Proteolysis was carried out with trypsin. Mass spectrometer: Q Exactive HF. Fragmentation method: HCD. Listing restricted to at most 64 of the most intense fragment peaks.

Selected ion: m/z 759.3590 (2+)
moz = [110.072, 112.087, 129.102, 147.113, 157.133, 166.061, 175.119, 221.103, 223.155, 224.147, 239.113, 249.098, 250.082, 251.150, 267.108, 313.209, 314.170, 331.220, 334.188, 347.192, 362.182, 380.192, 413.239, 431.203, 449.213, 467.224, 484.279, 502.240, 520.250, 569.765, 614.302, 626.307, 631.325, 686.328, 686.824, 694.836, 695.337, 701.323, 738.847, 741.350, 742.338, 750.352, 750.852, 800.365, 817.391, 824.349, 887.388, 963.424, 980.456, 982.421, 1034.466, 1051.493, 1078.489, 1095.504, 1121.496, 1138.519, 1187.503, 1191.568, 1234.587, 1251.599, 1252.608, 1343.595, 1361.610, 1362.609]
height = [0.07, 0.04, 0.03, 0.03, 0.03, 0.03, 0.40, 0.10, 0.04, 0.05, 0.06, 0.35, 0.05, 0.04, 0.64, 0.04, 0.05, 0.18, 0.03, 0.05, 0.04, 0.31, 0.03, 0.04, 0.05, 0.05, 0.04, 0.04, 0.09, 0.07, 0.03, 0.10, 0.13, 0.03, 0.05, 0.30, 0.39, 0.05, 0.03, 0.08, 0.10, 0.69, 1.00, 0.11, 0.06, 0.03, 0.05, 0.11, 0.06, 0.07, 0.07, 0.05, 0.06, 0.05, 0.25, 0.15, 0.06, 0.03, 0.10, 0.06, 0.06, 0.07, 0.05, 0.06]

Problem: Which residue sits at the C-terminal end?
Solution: Arginine [R].

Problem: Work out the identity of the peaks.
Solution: 175.119 is y1, 331.220 is y2, 631.325 is y5, 817.391 is y7, 980.456 is y8, 1051.493 is y9, 1138.519 is y10, 569.765 is y10 2+, 1251.599 is y11, 626.307 is y11 2+, 694.836 is y12 2+, 267.108 is b2, 380.192 is b3, 467.224 is b4, 701.323 is b6, 887.388 is b8, 1187.503 is b11, 1343.595 is b12, 313.209 is y2-H2O, 614.302 is y5-NH3, 800.365 is y7-NH3, 963.424 is y8-NH3, 1034.466 is y9-NH3, 1121.496 is y10-NH3, 1234.587 is y11-NH3, 686.328 is y12-NH3 2+, 249.098 is b2-H2O, 362.182 is b3-H2O, 449.213 is b4-H2O, 520.250 is b5-H2O, 239.113 is a2, 750.352 is p-H2O 2+, 223.155 is int HI-CO, 251.150 is int HI, 110.072 is immonium H, 112.087 is immonium R-NH3, 686.824 is y12-NH3 2+ iso1, 695.337 is y12 2+ iso1, 750.852 is p-H2O 2+ iso1, 1252.608 is y11 iso1

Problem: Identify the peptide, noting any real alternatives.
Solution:
1. EHISAYGEGNERR: near certain, 99%

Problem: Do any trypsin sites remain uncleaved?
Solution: Cleavage did not occur after R12; the total is 1.

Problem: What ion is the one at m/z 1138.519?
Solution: The signal at m/z 1138.519 is annotated y10: the last 10 residues (SAYGEGNERR), charge 1+.